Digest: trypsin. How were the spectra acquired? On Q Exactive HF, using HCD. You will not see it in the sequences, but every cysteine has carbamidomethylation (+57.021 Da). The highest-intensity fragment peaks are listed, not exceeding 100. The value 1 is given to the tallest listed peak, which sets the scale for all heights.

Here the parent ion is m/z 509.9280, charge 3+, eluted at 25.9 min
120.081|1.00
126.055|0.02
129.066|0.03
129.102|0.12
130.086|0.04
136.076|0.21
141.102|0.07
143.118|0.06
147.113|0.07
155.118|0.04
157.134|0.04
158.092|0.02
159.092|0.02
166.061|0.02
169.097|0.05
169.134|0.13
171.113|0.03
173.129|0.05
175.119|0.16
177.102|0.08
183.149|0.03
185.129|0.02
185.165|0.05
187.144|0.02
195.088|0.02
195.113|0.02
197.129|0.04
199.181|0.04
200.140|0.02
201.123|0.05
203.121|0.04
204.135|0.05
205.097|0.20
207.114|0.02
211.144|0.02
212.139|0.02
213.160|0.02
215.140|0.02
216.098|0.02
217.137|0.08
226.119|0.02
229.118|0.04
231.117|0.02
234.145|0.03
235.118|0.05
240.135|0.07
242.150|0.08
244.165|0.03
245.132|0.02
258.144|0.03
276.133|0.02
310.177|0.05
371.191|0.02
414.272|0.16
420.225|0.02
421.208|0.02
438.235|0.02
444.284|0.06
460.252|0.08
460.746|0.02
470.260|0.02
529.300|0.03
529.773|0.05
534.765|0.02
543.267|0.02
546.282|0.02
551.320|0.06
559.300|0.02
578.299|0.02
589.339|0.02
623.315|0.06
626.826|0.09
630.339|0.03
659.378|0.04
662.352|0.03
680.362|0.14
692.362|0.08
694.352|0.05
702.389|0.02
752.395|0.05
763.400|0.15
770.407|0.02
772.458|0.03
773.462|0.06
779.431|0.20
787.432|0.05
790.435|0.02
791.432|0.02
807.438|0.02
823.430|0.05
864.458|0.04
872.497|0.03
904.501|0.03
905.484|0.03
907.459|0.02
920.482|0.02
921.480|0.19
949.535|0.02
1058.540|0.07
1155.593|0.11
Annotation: 175.119 = y1 +R, 460.252 = y4 +GLD, 623.315 = y5 +Y, 694.352 = y6 +A, 807.438 = y7 +L, 864.458 = y8 +G, 921.480 = y9 +G, 1058.540 = y10 +H, 529.773 = y10++, 1155.593 = y11 +P, 578.299 = y11++, 626.826 = y12++ +P, 205.097 = b2 +FG, 276.133 = b3 +A, 534.765 = b11++, 158.092 = y1-NH3, 177.102 = a2, 129.066 = int GA, 141.102 = int AP-CO, 143.118 = int GL-CO, 157.134 = int LA-CO, 169.097 = int AP, 171.113 = int GL, 185.129 = int LA, 195.088 = int HG, 195.113 = int PP, 201.123 = int LD-CO, 226.119 = int GAP, 229.118 = int LD, 235.118 = int PH, 242.150 = int GLA, 559.300 = int PPHGGL, 120.081 = immonium F, 136.076 = immonium Y
Best candidate: FGAPPHGGLAYGLDR 99%
PTMs: none
Molecular formula: C70H102N20O19
Monoisotopic mass: 1526.7630 Da
Precursor error: -0.5 ppm
Explained intensity: 52%
Cleavages seen: 11 of 14
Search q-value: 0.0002
Observed mass: 1526.762 Da